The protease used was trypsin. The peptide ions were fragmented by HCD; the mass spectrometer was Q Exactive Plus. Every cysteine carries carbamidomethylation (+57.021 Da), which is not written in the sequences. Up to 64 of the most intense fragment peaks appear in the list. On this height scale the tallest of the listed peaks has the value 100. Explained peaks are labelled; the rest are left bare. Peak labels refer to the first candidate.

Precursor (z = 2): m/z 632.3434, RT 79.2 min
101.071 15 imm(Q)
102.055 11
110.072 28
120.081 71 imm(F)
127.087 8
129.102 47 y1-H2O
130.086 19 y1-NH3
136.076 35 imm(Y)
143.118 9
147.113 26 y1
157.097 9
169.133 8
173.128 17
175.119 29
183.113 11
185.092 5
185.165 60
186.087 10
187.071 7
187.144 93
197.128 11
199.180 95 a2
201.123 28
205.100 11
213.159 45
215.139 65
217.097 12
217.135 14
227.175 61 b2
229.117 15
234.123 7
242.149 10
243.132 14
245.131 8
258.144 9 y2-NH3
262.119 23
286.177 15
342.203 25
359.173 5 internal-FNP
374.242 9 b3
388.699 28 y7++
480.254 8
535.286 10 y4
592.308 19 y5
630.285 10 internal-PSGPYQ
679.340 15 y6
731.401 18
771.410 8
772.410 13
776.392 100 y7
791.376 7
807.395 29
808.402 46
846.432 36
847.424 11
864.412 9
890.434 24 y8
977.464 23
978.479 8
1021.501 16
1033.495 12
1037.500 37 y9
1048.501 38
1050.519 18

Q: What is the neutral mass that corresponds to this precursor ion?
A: 1262.672 Da [(m/z − 1.00728) × 2].

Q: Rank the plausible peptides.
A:
1. LLFNPSGPYQK: very strong

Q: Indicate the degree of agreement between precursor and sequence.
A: Compared with the calculated m/z (632.3402), the error amounts to +5.0 ppm.